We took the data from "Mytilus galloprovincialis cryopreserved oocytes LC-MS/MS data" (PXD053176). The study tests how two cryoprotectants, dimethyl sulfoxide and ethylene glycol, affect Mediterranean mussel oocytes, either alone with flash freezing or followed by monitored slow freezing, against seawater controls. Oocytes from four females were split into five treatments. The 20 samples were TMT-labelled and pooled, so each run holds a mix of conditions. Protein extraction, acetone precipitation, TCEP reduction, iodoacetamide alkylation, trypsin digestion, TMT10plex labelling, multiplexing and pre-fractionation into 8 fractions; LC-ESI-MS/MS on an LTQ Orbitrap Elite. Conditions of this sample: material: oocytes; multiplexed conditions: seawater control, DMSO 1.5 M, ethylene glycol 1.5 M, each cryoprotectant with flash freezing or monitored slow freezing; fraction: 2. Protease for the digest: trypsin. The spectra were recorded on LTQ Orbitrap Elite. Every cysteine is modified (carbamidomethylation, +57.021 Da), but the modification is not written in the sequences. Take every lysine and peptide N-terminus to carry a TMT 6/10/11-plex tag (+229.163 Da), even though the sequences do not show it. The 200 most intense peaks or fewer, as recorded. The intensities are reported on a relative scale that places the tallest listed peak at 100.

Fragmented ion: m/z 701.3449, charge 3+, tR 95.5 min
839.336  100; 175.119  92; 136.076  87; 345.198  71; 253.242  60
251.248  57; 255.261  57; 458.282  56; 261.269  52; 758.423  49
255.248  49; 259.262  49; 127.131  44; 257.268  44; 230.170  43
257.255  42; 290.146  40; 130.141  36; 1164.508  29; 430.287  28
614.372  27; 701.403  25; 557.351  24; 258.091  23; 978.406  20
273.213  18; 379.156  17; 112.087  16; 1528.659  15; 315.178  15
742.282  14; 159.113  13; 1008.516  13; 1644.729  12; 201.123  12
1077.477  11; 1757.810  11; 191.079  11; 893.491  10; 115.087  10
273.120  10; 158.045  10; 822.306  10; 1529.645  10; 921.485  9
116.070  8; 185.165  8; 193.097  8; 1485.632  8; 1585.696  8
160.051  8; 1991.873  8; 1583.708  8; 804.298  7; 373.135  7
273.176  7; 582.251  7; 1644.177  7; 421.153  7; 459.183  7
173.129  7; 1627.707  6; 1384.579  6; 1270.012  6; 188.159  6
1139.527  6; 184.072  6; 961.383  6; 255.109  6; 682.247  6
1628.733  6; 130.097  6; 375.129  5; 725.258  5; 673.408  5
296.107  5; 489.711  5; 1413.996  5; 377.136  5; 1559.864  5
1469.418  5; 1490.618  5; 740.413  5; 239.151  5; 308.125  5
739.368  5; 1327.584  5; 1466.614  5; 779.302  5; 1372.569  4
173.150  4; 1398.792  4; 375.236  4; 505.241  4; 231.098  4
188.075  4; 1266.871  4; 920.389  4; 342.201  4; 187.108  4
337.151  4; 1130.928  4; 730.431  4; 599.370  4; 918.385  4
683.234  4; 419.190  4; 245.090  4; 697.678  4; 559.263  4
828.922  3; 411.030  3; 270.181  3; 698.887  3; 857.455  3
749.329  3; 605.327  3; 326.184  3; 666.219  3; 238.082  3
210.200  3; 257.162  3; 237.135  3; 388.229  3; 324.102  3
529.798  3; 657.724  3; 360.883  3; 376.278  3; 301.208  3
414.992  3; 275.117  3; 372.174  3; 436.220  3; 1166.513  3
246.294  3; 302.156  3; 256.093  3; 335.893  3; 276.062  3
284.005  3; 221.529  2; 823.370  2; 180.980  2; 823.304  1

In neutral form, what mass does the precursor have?
The m/z less the proton mass (1.00728), all multiplied by 3, is 2101.013 Da.

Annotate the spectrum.
175.119: y(1), 290.146: y(2), 419.190: y(3), 582.251: y(4), 742.282: y(5), 839.336: y(6), 1644.729: y(14), 1757.810: y(15), 345.198: b(1), 458.282: b(2), 557.351: b(3), 614.372: b(4), 758.423: b(6), 921.485: b(7), 1008.516: b(8), 273.120: y(2)-NH3, 725.258: y(5)-NH3, 822.306: y(6)-NH3, 978.406: y(7)-NH3, 489.711: y(7)-NH3²⁺, 1077.477: y(8)-NH3, 1164.508: y(9)-NH3, 1327.584: y(10)-NH3, 1528.659: y(13)-NH3, 1627.707: y(14)-NH3, 740.413: b(6)-H2O, 430.287: a(2), 730.431: a(6), 893.491: a(7), 159.113: internal-SV-CO, 187.108: internal-SV, 258.091: internal-PC, 270.181: internal-IVG, 296.107: internal-CY-CO, 308.125: internal-SGY, 324.102: internal-CY, 421.153: internal-PCY, 112.087: Imm-R-NH3, 136.076: Imm-Y, 230.170: cleaved tag, 127.131: reporter ion, 130.141: reporter ion, 823.304: y(6)-NH3 iso1

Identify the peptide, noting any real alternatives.
DIVGSGYSVRPCYEDR
ID confidence: secure, 99%

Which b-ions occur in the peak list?
b1, b2, b3, b4, b6, b7 and b8.

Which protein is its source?
Cytochrome c oxidase subunit 4 (G5D8W4), residues 1 to 16.

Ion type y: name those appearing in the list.
y1, y2, y3, y4, y5, y6, y14 and y15.

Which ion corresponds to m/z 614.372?
m/z 614.372 is labelled b(4), which refers to the first 4 residues (DIVG), charge 1+.